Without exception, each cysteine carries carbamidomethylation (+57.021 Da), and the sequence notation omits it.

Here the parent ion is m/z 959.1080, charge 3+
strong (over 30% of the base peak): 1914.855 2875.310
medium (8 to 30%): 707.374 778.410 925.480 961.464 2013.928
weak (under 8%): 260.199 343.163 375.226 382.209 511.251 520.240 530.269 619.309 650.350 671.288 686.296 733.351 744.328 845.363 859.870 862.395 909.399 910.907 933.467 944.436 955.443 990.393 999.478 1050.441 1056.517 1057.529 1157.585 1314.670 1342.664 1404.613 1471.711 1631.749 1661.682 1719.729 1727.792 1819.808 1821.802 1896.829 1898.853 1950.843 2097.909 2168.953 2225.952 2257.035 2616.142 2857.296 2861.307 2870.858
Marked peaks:
260.20: y2
343.16: internal EVN
375.23: y3
382.21: internal PVGQ
511.25: internal PVGQE
520.24: b4
619.31: b5
650.35: y5
707.37: y6
733.35: b6
778.41: y7
845.36: b7-NH3
859.87: y15++
862.40: b7
909.40: y16++
925.48: y8
933.47: a8
944.44: b8-NH3
961.46: b8
1056.52: y9
1057.53: y9 iso1
1157.59: b10
1314.67: a12
1342.66: b12
1404.61: y12
1471.71: b13
1631.75: b14
1819.81: b16
1896.83: y17-H2O
1914.86: y17
1950.84: b17
2013.93: y18
2097.91: b18
2168.95: b19
2225.95: b20
2257.04: y20
2616.14: b23
2875.31: precursor
Best match: FKDEVNEVPVGQECGMMFAGFQDIK (0.99)
Chemical formula: C126H191N31O40S3
Mass error: -0.2 ppm
Backbone bonds with an ion: 17 of 24
Protein match: Translation initiation factor IF-2 (infB, Q9AC25)
Residues: 967-991
Organism: Caulobacter vibrioides
Measured neutral mass: 2874.302 Da

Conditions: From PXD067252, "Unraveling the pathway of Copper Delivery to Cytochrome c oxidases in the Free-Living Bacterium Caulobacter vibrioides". In terms of species, the sample is from Caulobacter vibrioides NA1000. Experimental condition: strain: NA1000; material: whole cells. Digestion of the proteins employed trypsin. MS/MS acquired on timsTOF Pro.